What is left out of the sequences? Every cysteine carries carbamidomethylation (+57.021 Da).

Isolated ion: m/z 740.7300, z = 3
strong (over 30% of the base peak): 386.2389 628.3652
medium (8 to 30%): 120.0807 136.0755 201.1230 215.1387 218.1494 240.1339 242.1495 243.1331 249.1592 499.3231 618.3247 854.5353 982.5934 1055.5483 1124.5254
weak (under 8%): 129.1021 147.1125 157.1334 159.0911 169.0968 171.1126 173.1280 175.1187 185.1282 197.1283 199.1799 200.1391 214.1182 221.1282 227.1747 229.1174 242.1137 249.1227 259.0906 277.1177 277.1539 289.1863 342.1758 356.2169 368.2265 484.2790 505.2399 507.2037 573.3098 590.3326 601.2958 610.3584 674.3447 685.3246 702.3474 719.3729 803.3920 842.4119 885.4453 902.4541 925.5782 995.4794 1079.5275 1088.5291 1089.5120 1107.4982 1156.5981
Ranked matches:
- LYNNITFEELGALLEIPAAK as its M+1 isotope (90%)
PTMs: none
Formula: C103H163N23O31
Protein's organism: Homo sapiens
Stretches of unproven order: L1-Y2, F7-E8
Fragment ions:
147.1125: y1
218.1494: y2
289.1863: y3
386.2389: y4
499.3231: y5
628.3652: y6
854.5353: y8
925.5782: y9
982.5934: y10
277.1539: b2
505.2399: b4
618.3247: b5
719.3729: b6
995.4794: b8
1124.5254: b9
129.1021: y1-H2O
200.1391: y2-H2O
201.1230: y2-NH3
368.2265: y4-H2O
610.3584: y6-H2O
601.2958: b5-NH3
702.3474: b6-NH3
1107.4982: b9-NH3
249.1592: a2
590.3326: a5
157.1334: int(AL-CO)
169.0968: int(PA)
171.1126: int(LG)
185.1282: int(AL)
197.1283: int(IT-H2O)
199.1799: int(LL-CO)
215.1387: int(IT)
221.1282: int(TF-CO)
227.1747: int(LL)
240.1339: int(PAA)
242.1495: int(LGA)
243.1331: int(EL)
249.1227: int(TF)
259.0906: int(EE)
277.1177: int(FE)
342.1758: int(NNI)
356.2169: int(LLE)
120.0807: imm. F
136.0755: imm. Y

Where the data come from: The sample was prepared from Homo sapiens. Sample details: run type: fraction series; strain: HEK293; material: cells; dose: 250 µg peptide; fraction: 02. enzyme=trypsin. The spectra were recorded with HCD fragmentation.